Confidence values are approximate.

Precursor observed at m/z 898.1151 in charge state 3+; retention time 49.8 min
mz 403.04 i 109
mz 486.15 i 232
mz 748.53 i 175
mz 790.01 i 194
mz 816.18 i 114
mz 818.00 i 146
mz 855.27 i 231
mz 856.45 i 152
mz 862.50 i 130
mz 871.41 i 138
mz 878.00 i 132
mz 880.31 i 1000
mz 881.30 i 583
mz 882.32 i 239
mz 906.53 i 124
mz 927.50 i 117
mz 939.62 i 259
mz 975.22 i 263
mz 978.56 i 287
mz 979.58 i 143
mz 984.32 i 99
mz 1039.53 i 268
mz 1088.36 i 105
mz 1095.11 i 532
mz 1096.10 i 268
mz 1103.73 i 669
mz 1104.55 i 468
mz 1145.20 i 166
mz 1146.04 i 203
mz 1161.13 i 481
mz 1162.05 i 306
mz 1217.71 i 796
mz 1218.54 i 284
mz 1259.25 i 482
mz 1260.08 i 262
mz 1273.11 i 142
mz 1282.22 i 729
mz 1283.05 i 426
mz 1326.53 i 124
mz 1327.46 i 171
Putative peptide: KEIDQEAAVEVSQLRDPQHDLDR with an M+1 precursor
Certainty: highly likely, 90%
PTMs: none | Molecular formula: C112H183N35O42 | Calculated monoisotopic mass: 2690.3260 Da | Intensity explained: 59% | Cleavages seen: 12 of 22 | Order not fixed by the main ion series: A8-V9, V11-D16, P17-D20, L21-D22
Assigned peaks: y3 +LDR = 403.04 | y7 = 880.31 | y13++ = 790.01 | y16++ +AVE = 939.62 | y17++ +A = 975.22 | y18++ +E = 1039.53 | y19++ +Q = 1103.73 | y20++ +D = 1161.13 | y21++ +I = 1217.71 | y22++ +E = 1282.22 | y22+++ = 855.27 | b4 = 486.15 | b9 = 984.32 | b16++ = 906.53 | b20++ = 1145.20 | b22++ +LD = 1259.25 | y7-H2O = 862.50 | y22-H2O++ = 1273.11 | y7 isotope = 881.30

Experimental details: Digestion was done with trypsin. Peptides were fragmented with CID. Low-resolution MS/MS; allow 0.5 m/z on fragment masses.